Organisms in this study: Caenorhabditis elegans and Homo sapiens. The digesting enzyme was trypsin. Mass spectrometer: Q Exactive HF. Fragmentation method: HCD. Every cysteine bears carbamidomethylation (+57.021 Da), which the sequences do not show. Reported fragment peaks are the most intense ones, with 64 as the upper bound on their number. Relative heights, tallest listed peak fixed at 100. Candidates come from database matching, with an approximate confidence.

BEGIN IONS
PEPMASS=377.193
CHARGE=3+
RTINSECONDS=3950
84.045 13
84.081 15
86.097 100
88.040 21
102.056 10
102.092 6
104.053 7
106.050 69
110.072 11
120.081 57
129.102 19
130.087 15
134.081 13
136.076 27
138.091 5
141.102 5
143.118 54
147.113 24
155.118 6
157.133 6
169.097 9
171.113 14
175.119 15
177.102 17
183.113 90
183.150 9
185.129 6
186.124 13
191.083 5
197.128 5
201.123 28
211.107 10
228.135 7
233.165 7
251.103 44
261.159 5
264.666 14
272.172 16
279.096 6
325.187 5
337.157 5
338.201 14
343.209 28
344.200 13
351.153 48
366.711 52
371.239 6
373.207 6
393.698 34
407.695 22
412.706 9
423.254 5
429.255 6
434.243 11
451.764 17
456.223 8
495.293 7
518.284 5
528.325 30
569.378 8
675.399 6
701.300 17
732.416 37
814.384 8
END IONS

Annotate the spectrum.
106.050 is y1+ +S | 279.096 is b2+ +DY | 701.300 is b5+ +EHR | 351.153 is b5++ | 814.384 is b6+ +L | 407.695 is b6++ | 456.223 is b7++ +P | 201.123 is y2-H2O+ | 88.040 is a1+ | 251.103 is a2+ | 84.045 is E-H2O immonium | 86.097 is L/I immonium | 102.056 is E immonium | 110.072 is H immonium | 136.076 is Y immonium

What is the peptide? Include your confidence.
DYEHRLPLS [95%]

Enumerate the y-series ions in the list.
y1.

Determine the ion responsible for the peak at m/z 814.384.
The ion observed at m/z 814.384 is b6+. It represents the first 6 residues (DYEHRL), charge 1+.

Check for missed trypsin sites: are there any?
1 missed: after R5.

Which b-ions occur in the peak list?
b2, b5, b6 and b7.